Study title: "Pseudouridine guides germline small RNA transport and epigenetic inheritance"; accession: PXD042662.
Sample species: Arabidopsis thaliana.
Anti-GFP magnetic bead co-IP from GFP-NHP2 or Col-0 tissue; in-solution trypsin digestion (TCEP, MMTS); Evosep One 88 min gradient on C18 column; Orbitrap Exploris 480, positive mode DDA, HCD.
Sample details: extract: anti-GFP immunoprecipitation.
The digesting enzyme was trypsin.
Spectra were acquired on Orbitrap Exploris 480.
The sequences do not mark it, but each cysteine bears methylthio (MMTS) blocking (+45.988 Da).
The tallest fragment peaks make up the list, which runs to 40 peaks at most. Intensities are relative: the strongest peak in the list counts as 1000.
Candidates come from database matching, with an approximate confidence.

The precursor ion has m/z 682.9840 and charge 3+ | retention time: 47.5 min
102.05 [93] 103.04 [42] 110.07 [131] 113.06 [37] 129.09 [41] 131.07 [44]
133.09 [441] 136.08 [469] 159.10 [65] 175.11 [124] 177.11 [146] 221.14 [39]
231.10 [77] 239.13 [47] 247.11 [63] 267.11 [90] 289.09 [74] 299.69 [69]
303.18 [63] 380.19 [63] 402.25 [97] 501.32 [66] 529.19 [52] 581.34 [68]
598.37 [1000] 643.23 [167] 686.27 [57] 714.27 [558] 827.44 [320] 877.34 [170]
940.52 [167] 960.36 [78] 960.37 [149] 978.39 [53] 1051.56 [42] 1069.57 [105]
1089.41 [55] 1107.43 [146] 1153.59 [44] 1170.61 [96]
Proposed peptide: HELCNAYTELNDPVVQR (very high)
Mods: only the fixed ones; Precursor error: +0.1 ppm; Matched intensity: 76%; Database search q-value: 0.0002; Observed mass: 2045.930 Da
Fragment matches: 598.37 (y5); 714.27 (b6); 136.08 (imm Y); 827.44 (y7); 877.34 (b7); 643.23 (b5); 940.52 (y8); 960.37 (b8-H2O); 1107.43 (b9); 110.07 (imm H); 1069.57 (y9); 402.25 (y3); 1170.61 (y10); 102.05 (imm E); 267.11 (b2); 299.69 (y5++); 581.34 (y5-NH3); 501.32 (y4); 303.18 (y2); 380.19 (b3); 1089.41 (b9-H2O); 978.39 (b8); 529.19 (b4); 1153.59 (y10-NH3); 1051.56 (y9-H2O)